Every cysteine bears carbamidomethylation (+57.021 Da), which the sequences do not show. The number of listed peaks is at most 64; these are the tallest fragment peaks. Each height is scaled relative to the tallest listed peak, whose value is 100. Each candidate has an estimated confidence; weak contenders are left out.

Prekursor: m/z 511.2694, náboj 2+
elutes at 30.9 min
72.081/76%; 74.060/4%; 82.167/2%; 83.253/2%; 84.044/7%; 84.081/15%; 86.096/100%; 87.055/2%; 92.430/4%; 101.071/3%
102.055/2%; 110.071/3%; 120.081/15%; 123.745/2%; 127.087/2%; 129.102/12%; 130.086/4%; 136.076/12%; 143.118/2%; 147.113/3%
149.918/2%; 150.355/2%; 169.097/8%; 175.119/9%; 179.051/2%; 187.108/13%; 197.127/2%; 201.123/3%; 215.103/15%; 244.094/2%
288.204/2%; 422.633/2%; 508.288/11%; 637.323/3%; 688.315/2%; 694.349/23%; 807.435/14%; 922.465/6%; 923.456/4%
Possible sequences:
* VDLGEGYLR 99%
PTMs: none
Formula: C45H72N12O15
Calculated monoisotopic mass: 1020.5240 Da
Mass error: +0.2 ppm
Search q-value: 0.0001
From protein: Methionine--tRNA ligase (metG, A0AAD1DBW3)
Position in protein: 577-585
Assigned peaks:
175.119 → y1
288.204 → y2
508.288 → y4
637.323 → y5
694.349 → y6
807.435 → y7
922.465 → y8
215.103 → b2
187.108 → a2
244.094 → int. GEG
72.081 → Imm-V
84.044 → Imm-E-H2O
86.096 → Imm-L/I
102.055 → Imm-E
136.076 → Imm-Y

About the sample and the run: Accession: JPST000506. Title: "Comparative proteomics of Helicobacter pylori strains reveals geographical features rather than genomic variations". Sample conditions: organism: Helicobacter pylori. The digestion used trypsin.